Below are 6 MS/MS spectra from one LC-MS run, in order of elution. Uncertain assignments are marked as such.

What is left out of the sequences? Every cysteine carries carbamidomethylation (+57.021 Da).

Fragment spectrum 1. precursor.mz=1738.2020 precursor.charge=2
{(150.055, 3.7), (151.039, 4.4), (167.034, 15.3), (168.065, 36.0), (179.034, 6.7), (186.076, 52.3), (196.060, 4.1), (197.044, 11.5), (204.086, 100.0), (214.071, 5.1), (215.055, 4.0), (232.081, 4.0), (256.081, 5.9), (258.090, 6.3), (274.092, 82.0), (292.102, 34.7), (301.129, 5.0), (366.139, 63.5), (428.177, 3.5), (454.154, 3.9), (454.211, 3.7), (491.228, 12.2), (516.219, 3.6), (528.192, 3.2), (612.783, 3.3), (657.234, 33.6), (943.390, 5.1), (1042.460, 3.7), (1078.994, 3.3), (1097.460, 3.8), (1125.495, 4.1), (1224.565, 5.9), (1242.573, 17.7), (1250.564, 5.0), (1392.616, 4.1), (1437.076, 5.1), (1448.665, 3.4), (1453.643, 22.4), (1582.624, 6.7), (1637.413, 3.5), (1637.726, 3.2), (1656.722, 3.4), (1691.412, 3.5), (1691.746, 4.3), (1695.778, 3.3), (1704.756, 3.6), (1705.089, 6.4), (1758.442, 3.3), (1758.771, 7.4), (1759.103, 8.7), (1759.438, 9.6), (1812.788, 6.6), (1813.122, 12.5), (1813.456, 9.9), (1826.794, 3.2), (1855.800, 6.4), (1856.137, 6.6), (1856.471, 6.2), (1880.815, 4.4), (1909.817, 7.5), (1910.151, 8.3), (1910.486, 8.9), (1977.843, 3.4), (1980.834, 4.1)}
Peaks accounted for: none made
Possible sequences: none found

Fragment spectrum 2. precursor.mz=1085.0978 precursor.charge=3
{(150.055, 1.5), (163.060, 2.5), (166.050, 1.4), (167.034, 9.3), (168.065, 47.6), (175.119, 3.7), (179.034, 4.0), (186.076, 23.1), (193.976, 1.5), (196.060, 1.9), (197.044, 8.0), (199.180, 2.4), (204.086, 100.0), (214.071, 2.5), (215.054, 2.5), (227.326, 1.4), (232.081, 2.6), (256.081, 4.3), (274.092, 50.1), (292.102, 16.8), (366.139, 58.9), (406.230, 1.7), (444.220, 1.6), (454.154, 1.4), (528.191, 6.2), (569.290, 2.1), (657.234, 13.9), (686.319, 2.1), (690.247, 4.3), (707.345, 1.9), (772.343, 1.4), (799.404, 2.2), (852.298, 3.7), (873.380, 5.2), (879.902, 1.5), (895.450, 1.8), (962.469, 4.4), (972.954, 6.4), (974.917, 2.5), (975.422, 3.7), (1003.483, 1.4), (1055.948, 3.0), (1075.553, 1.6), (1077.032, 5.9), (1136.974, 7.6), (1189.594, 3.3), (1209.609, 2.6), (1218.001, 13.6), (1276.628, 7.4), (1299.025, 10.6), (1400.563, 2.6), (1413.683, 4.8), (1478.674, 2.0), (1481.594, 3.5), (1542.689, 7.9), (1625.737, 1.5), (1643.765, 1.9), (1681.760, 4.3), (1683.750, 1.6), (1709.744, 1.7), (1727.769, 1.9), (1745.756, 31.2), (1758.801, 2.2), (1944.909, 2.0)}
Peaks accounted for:
168.065 ox HexNAc-2H2O
186.076 ox HexNAc-H2O
204.086 ox HexNAc
274.092 ox NeuAc-H2O
292.102 ox NeuAc
366.139 ox HexHexNAc
406.230 y4
528.191 ox Hex2HexNAc
569.290 y5
657.234 ox HexHexNAcNeuAc
873.380 Y1^2+
974.917 Y2^2+
975.422 Y2^2+ isotope
1003.483 y9
1055.948 Y3^2+
1136.974 Y4^2+
1218.001 Y5^2+
1542.689 Y0
1745.756 Y1
Possible sequences:
  YDFN(HexNAc3Hex5NeuAc1)SSM(ox)LYSTAK [90%]

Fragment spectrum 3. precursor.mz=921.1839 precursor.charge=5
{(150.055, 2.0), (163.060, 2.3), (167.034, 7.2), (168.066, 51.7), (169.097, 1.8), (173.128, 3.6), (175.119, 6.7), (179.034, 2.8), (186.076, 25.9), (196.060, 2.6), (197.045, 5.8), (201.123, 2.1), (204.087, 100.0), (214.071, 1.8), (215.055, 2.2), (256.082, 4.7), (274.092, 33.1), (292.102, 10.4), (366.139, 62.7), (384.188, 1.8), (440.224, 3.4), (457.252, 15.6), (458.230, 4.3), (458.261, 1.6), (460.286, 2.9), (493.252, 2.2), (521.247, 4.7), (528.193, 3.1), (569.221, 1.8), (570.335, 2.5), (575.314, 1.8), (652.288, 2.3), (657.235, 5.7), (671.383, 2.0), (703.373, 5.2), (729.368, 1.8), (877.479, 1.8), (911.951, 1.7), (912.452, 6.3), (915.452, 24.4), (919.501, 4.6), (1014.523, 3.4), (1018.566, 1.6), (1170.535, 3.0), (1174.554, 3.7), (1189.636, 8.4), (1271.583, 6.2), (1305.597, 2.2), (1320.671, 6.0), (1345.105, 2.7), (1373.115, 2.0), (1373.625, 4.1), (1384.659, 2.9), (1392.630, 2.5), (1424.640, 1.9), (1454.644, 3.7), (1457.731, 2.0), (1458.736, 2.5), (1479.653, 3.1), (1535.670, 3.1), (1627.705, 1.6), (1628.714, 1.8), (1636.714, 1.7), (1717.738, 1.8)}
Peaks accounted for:
168.066 ox HexNAc-2H2O
175.119 y1
186.076 ox HexNAc-H2O
204.087 ox HexNAc
274.092 ox NeuAc-H2O
292.102 ox NeuAc
366.139 ox HexHexNAc
458.230 y8^2+
460.286 y4
528.193 ox Hex2HexNAc
575.314 y5
657.235 ox HexHexNAcNeuAc
703.373 y6
915.452 y8
1014.523 y9
1174.554 y10
1271.583 Y1^2+
1305.597 y11
1373.115 Y2^2+
1373.625 Y2^2+ isotope
1392.630 y12
1424.640 b13
1479.653 y13
1636.714 b15
Possible sequences:
  GLTFQQNASSMCVPDQDTAIR carrying about 2263 Da of N-glycan of unsettled composition [90%]

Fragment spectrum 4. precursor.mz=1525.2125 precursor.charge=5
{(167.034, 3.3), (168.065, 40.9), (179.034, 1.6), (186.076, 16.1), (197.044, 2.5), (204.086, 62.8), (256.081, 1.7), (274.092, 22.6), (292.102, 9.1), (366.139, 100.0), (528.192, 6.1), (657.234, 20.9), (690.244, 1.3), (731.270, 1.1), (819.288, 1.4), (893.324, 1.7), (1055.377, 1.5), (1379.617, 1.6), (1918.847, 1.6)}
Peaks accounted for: none made
Possible sequences: no peptide assigned

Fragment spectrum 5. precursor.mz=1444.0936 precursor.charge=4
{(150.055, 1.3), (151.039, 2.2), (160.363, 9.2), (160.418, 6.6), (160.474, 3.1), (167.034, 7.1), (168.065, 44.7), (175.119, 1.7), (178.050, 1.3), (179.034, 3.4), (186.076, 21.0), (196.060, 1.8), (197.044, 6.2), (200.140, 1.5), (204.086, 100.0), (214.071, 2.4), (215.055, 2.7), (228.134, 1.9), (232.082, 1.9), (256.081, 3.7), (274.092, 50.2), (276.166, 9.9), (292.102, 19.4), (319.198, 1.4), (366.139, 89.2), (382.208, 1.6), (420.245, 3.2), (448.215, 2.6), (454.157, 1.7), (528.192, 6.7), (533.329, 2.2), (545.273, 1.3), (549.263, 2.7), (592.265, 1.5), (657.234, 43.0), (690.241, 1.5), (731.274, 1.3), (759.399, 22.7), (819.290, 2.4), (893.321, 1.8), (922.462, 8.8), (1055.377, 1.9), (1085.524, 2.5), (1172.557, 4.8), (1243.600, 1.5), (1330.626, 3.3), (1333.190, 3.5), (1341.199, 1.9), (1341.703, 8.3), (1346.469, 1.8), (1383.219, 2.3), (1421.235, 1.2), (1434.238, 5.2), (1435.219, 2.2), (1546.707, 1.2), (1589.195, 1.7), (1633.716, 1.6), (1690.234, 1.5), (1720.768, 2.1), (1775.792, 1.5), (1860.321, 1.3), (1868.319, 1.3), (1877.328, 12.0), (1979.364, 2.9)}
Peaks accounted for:
168.065 ox HexNAc-2H2O
175.119 y1
186.076 ox HexNAc-H2O
200.140 a2
204.086 ox HexNAc
228.134 b2
276.166 y2
366.139 ox HexHexNAc
382.208 internal PGLN
448.215 y4
528.192 ox Hex2HexNAc
545.273 internal PGLNY
549.263 y5
759.399 y7
922.462 y8
1085.524 y9
1172.557 y10
1243.600 y11
1330.626 y12
1546.707 y14
1720.768 y16
1775.792 Y0^2+
1877.328 Y1^2+
Possible sequences:
  QVFPGLNYCTSGAYSNASSTDSASYYPLTGDTR with an N-glycan of about 2223 Da, composition not settled [90%]

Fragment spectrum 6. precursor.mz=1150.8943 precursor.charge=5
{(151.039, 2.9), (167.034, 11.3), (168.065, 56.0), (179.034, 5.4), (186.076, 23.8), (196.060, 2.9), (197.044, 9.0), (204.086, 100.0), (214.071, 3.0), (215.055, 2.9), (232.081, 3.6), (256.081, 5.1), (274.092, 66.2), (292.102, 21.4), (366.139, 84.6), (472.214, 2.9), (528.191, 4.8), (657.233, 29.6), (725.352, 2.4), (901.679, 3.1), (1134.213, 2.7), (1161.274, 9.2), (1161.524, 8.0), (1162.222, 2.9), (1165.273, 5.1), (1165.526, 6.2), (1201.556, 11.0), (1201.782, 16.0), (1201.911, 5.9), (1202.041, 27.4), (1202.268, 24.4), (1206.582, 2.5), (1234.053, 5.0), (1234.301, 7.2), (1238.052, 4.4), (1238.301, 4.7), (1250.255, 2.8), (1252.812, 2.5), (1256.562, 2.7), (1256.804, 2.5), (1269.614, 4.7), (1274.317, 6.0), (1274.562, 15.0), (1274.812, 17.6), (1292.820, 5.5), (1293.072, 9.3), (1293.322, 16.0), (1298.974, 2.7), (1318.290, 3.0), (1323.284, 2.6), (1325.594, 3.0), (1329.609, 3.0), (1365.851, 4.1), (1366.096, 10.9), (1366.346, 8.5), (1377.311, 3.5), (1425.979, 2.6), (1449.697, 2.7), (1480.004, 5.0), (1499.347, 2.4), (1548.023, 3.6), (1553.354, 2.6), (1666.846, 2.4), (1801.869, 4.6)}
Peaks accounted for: none made
Possible sequences: unknown

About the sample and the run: Peptides were generated by digestion with trypsin. Peptides were fragmented with HCD.